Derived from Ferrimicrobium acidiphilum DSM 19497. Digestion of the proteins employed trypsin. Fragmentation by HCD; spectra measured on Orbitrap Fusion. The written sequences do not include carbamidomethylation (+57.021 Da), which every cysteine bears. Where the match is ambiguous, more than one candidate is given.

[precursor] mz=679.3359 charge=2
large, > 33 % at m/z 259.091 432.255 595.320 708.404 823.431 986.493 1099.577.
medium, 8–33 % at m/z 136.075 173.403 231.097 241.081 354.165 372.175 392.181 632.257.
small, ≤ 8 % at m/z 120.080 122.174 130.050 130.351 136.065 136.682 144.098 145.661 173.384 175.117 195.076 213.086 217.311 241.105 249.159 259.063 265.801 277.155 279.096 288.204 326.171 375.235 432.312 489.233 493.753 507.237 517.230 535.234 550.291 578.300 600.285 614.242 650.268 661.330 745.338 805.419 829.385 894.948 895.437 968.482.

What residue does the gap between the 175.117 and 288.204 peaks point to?
The interval measures 113.087 and matches leucine or isoleucine (L/I), residue mass 113.084.

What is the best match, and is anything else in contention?
- EELYDLYGSLR, very high

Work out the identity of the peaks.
{"imm. Y": 136.075, "y_1": 175.117, "a_2": 231.097, "b_2-H2O": 241.081, "int(LY-CO)": 249.159, "b_2": 259.091, "int(LY)": 277.155, "int(YD)": 279.096, "y_2": 288.204, "b_3-H2O": 354.165, "b_3": 372.175, "y_3": 375.235, "int(LYD)": 392.181, "y_4": 432.255, "y_8(2+)": 493.753, "b_4-H2O": 517.230, "b_4": 535.234, "y_9(2+)": 550.291, "y_5-NH3": 578.300, "y_5": 595.320, "b_5-H2O": 632.257, "b_5": 650.268, "y_6": 708.404, "b_6-H2O": 745.338, "y_7-H2O": 805.419, "y_7": 823.431, "y_8-H2O": 968.482, "y_8": 986.493, "y_9": 1099.577}

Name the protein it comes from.
Phosphotransferase enzyme family protein (FEAC_14280, A0A0D8FUK6), residues 271 to 281.

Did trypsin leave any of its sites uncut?
There are none.